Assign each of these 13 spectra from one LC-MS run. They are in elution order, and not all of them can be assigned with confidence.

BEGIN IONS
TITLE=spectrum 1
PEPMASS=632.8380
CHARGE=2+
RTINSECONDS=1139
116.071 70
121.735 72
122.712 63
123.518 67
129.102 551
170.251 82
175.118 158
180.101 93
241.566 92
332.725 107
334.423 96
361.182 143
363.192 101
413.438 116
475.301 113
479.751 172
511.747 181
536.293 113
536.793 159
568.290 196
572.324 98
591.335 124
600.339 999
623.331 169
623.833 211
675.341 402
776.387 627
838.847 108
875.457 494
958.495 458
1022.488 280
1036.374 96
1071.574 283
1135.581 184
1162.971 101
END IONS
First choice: KLM(ox)VTGKEGER isolated at M+1, very strong, 99%
Modified residues: oxidation on M3; Order not shown by the fragments: G6-E8, G9-E10
Peak identities:
  175.118 y(1)+
  361.182 y(3)+
  479.751 y(9)-CH4SO++
  511.747 y(9)++
  536.293 y(10)-CH4SO++
  536.793 y(10)-CH4SO++ isotope
  568.290 y(10)++
  600.339 precursor-CH4SO++
  623.331 precursor-H2O++
  623.833 precursor-H2O++ isotope
  675.341 y(6)+
  776.387 y(7)+
  875.457 y(8)+
  958.495 y(9)-CH4SO+
  1022.488 y(9)+
  1071.574 y(10)-CH4SO+
  1135.581 y(10)+

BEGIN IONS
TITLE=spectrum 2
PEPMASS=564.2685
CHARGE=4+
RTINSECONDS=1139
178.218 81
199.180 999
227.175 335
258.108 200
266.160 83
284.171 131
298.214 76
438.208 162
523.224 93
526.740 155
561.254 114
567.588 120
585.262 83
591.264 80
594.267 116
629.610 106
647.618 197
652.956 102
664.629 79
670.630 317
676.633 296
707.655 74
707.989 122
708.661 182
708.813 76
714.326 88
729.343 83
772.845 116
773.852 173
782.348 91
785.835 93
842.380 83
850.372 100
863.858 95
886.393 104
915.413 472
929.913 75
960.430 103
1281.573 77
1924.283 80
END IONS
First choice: ILAADAH(ox)GAHGTAHGESAEASHK, moderate, 65%
Peak identities:
  199.180 a(2)+
  227.175 b(2)+
  258.108 internal-AAD
  266.160 y(2)-H2O+
  284.171 y(2)+
  298.214 b(3)+
  526.740 y(10)++
  652.956 y(20)+++
  676.633 y(21)+++
  714.326 y(22)+++
  729.343 y(7)+
  773.852 y(16)++
  850.372 y(17)++
  915.413 y(9)+
  1281.573 y(13)+

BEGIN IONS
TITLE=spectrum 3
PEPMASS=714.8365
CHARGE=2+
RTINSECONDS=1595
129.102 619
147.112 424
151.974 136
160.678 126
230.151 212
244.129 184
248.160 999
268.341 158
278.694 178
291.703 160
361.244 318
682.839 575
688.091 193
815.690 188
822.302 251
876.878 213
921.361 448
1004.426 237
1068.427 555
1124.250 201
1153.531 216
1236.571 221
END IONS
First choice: KDM(ox)SNDDVFITK, very strong, 99%
Modified residues: oxidation on M3; Precursor mass error: -1.3 ppm; Peptide ends: one end was not made by the enzyme; Order not shown by the fragments: K1-D2, M3-V8
Peak identities:
  129.102 y(1)-H2O+
  147.112 y(1)+
  230.151 y(2)-H2O+
  244.129 b(2)+
  248.160 y(2)+
  361.244 y(3)+
  682.839 precursor-CH4SO++
  921.361 b(8)+
  1004.426 b(9)-CH4SO+
  1068.427 b(9)+
  1236.571 y(11)-CH4SO+

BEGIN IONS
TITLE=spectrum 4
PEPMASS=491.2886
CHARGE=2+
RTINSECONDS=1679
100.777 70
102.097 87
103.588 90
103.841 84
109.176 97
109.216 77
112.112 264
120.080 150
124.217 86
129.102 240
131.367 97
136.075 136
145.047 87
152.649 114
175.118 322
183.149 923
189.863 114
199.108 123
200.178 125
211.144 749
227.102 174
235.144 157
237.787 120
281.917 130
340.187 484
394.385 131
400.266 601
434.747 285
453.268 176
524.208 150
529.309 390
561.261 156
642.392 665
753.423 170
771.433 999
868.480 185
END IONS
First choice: unidentified

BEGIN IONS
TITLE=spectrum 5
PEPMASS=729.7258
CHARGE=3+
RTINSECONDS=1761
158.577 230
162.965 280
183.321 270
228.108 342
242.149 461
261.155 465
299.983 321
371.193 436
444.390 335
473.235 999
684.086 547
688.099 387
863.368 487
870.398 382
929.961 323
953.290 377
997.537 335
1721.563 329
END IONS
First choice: LQEVGKNIDANKGVFVPDNK isolated at M+2, strong, 90%
Modified residues: none; Order not shown by the fragments: L1-Q2, V4-D9, A10-V16, P17-D18, N19-K20
Peak identities:
  242.149 b(2)+
  261.155 y(2)+
  371.193 b(3)+
  473.235 y(4)+
  997.537 b(9)+

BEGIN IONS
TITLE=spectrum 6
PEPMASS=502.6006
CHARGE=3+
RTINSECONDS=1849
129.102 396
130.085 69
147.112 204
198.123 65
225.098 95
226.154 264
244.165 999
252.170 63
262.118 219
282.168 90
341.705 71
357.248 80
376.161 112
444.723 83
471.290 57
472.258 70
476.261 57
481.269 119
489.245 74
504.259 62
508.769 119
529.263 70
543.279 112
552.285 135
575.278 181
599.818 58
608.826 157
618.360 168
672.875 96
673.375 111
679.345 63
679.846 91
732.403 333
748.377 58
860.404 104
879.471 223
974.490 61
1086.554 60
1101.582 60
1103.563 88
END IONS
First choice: M(ox)K(me)LSHFNFNLPK, strong, 90%
Modified residues: oxidation on M1 and methylation on K2; Precursor mass error: -4.0 ppm; Order not shown by the fragments: M1-K2
Peak identities:
  129.102 y(1)-H2O+
  130.085 y(1)-NH3+
  147.112 y(1)+
  225.098 internal-SH
  226.154 y(2)-H2O+
  244.165 y(2)+
  262.118 internal-FN
  357.248 y(3)+
  376.161 internal-NFN
  444.723 b(7)++
  471.290 y(4)+
  472.258 b(4)-H2O+
  481.269 precursor-CH4SO+++
  489.245 internal-NFNL
  508.769 y(8)++
  543.279 y(9)-H2O++
  552.285 y(9)++
  575.278 b(9)++
  599.818 y(10)-H2O++
  608.826 y(10)++
  618.360 y(5)+
  732.403 y(6)+
  879.471 y(7)+
  1103.563 y(9)+

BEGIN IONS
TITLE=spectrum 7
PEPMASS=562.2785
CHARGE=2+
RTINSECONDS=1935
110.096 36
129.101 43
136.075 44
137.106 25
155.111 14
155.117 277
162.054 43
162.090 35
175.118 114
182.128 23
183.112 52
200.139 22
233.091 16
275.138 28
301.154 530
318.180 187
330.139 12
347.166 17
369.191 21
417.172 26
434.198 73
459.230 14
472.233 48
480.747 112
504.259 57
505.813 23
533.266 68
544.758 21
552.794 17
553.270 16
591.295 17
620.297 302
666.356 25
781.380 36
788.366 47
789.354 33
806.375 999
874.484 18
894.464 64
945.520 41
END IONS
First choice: (+26)-YKWSVSGDR, very weak, 30%
Peak identities:
  136.075 imm(Y)
  162.090 a(1)+
  175.118 y(1)+
  301.154 b(2)-NH3+
  318.180 b(2)+
  330.139 y(3)-NH3+
  347.166 y(3)+
  417.172 y(4)-NH3+
  434.198 y(4)+
  459.230 y(8)-NH3++
  504.259 b(3)+
  533.266 y(5)+
  553.270 precursor-H2O++
  591.295 b(4)+
  620.297 y(6)+
  788.366 y(7)-H2O+
  789.354 y(7)-NH3+
  806.375 y(7)+

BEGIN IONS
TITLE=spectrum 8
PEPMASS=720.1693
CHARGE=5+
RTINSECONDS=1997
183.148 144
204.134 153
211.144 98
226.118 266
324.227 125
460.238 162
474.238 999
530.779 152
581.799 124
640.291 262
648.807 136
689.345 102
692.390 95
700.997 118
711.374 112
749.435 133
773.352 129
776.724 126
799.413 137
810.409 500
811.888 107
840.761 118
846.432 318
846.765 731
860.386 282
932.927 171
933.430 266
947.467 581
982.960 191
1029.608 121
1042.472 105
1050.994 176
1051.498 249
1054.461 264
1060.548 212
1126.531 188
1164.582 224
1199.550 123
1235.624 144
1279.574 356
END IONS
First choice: (+26)-AGAVAREEHIPILIHVNELTQPQGHSTSGSHER, very weak, 35%
Peak identities:
  183.148 internal-IP-CO
  211.144 internal-IP
  226.118 b(3)+
  324.227 internal-IPI
  474.238 b(9)++
  530.779 b(10)++
  640.291 y(12)++
  692.390 b(13)++
  700.997 y(19)+++
  773.352 y(7)+
  810.409 b(8)+
  846.432 y(23)+++
  846.765 y(23)+++ isotope
  860.386 y(8)+
  932.927 y(17)++
  933.430 y(17)++ isotope
  947.467 b(9)+
  1042.472 y(19)-NH3++
  1050.994 y(19)++
  1051.498 y(19)++ isotope
  1054.461 y(10)+
  1060.548 b(10)+
  1279.574 y(12)+

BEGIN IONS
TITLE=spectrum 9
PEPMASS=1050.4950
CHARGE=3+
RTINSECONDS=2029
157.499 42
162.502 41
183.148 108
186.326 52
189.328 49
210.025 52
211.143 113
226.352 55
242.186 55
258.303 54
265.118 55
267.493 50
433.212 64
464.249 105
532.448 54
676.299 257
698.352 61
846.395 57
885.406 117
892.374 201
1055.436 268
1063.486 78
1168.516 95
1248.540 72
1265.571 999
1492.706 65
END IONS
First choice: IKSDGFHYDKEATYNIPIYTDNEGNSR isolated at M+2, strong, 90%
Modified residues: none; Order not shown by the fragments: I1-K2, S3-D9, K10-T13, Y14-N15, T20-D21, N22-E23, G24-R27
Peak identities:
  183.148 internal-IP-CO
  211.143 internal-IP
  242.186 b(2)+
  265.118 internal-TY
  433.212 y(4)+
  676.299 y(6)+
  885.406 b(15)++
  892.374 y(8)+
  1055.436 y(9)+
  1063.486 b(9)+
  1168.516 y(10)+
  1248.540 y(11)-NH3+
  1265.571 y(11)+
  1492.706 b(13)+

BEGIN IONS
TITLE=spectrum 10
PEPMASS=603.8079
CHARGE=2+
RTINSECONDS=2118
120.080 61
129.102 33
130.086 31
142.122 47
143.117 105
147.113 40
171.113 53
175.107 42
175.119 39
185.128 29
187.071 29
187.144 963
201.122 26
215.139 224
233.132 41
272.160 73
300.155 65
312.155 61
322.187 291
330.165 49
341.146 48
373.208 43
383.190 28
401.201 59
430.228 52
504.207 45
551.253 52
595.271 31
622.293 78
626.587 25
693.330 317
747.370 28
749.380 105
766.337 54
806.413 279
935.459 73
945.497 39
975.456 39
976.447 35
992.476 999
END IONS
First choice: TIGEIAANDFR, very strong, 99%
Modified residues: none; Precursor mass error: -2.3 ppm; Peptide ends: one end was not made by the enzyme; Order not shown by the fragments: T1-I2, N8-D9
Peak identities:
  120.080 imm(F)
  143.117 internal-IG-CO
  171.113 internal-IG
  175.119 y(1)+
  185.128 internal-IA
  187.071 internal-GE
  187.144 a(2)+
  215.139 b(2)+
  272.160 b(3)+
  300.155 internal-IGE
  322.187 y(2)+
  373.208 a(4)+
  383.190 b(4)-H2O+
  401.201 b(4)+
  551.253 y(4)+
  622.293 y(5)+
  693.330 y(6)+
  806.413 y(7)+
  935.459 y(8)+
  975.456 y(9)-NH3+
  992.476 y(9)+

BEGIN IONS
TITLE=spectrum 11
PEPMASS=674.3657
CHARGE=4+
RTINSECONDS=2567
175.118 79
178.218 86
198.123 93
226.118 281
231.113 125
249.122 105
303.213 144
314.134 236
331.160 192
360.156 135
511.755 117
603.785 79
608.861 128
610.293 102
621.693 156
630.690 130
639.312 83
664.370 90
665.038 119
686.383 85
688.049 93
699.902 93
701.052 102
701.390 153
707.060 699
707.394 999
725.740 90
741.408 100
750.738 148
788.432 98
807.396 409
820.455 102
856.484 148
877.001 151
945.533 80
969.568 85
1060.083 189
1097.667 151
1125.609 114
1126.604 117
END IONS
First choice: ISTRLDAVLKHYELLHTAGMLPQS isolated at M+1, very strong, 99%
Modified residues: none; Order not shown by the fragments: I1-D6, A7-V8, H11-L14, P22-S24
Peak identities:
  198.123 internal-PQ-CO
  226.118 internal-PQ
  314.134 y(3)-NH3+
  331.160 y(3)+
  608.861 b(11)-H2O++
  630.690 b(16)+++
  664.370 b(17)+++
  686.383 b(6)+
  688.049 b(18)+++
  707.060 b(19)+++
  707.394 b(19)+++ isotope
  750.738 b(20)+++
  788.432 b(21)+++
  820.455 b(14)++
  856.484 b(8)+
  877.001 b(15)++
  945.533 b(16)++
  969.568 b(9)+
  1060.083 b(19)++
  1097.667 b(10)+
  1125.609 b(20)++

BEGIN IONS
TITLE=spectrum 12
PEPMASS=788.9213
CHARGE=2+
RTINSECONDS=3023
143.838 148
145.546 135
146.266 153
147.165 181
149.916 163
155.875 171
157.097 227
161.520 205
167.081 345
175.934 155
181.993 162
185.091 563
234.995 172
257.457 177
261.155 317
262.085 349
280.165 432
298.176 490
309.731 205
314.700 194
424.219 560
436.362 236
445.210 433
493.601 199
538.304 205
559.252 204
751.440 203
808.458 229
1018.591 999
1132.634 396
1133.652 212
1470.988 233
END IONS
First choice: (+26)-ASIM(ox)NPLGTILYGGK, strong, 90%
Modified residues: an acetaldehyde adduct on the N-terminus and oxidation on M4; Precursor mass error: -3.2 ppm; Order not shown by the fragments: A1-S2, P6-L7, T9-L11, G13-K15
Peak identities:
  157.097 a(2)+
  167.081 b(2)-H2O+
  185.091 b(2)+
  261.155 y(3)+
  262.085 internal-M(ox)N
  280.165 b(3)-H2O+
  298.176 b(3)+
  424.219 y(4)+
  445.210 b(4)+
  559.252 b(5)+
  751.440 y(7)+
  808.458 y(8)+
  1018.591 y(10)+
  1132.634 y(11)+

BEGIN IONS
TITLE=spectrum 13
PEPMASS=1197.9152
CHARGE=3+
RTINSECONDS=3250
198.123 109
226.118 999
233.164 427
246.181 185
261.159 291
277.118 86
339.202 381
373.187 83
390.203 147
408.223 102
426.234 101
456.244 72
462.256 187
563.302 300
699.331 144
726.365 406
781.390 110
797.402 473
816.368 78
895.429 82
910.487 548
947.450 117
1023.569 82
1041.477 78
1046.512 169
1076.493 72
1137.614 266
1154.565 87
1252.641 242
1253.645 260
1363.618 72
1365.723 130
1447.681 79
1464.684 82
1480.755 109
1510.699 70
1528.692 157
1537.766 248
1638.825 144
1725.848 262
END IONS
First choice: LFEENN(deam)KAVM(ox)TSFPQLSTGDIDNIIAYTSEVK, weak, 50%; else LFEEN(deam)NKAVM(ox)TSFPQLSTGDIDNIIAYTSEVK, weak, 50%
Peak identities, taking the likeliest candidate:
  198.123 internal-PQ-CO
  226.118 internal-PQ
  233.164 a(2)+
  246.181 y(2)+
  261.159 b(2)+
  277.118 internal-FE
  339.202 internal-PQL
  373.187 internal-FPQ
  390.203 b(3)+
  426.234 internal-PQLS
  456.244 internal-IDNI
  462.256 y(4)+
  563.302 y(5)+
  726.365 y(6)+
  797.402 y(7)+
  910.487 y(8)+
  947.450 b(8)+
  1023.569 y(9)+
  1046.512 b(9)+
  1137.614 y(10)+
  1252.641 y(11)+
  1253.645 y(11)+ isotope
  1363.618 b(12)-H2O+
  1365.723 y(12)+
  1480.755 y(13)+
  1510.699 b(13)-H2O+
  1528.692 b(13)+
  1537.766 y(14)+
  1638.825 y(15)+
  1725.848 y(16)+

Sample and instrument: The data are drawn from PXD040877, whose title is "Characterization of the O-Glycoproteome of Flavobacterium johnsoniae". The sample under study is from Flavobacterium johnsoniae UW101. Conditions of this sample: strain: UW101; extract: SDS-PAGE gel bands, trypsin digest. Proteolysis: trypsin. Mass spectrometer: Orbitrap Fusion Lumos.